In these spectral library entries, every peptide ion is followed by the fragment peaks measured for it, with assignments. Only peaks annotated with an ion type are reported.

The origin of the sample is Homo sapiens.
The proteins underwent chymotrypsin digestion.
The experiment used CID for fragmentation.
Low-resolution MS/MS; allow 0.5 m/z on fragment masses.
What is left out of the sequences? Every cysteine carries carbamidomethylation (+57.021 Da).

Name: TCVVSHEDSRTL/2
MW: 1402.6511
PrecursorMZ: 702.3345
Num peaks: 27
262.2 12 b2
361.2 12 b3
432.2 6 a4
460.3 8 b4
476.3 58 y4
477.1 7 y4 isotope
571.9 10 y10 2+
573.4 5 y5-H2O
586.5 11 b10 2+
591.3 15 y5
652.3 37 y11 2+
666.2 21 b6-H2O
667.2 9 b6-H2O isotope
684.2 80 b6
685.2 27 b6 isotope
693.3 100 precursor-H2O 2+
720.3 24 y6
813.4 6 b7
857.5 24 y7
858.4 6 y7 isotope
926.5 6 y8-H2O
928.5 62 b8
929.5 11 b8 isotope
944.5 52 y8
945.6 10 y8 isotope
1043.5 43 y9
1142.6 15 y10
Chance of being right: 99%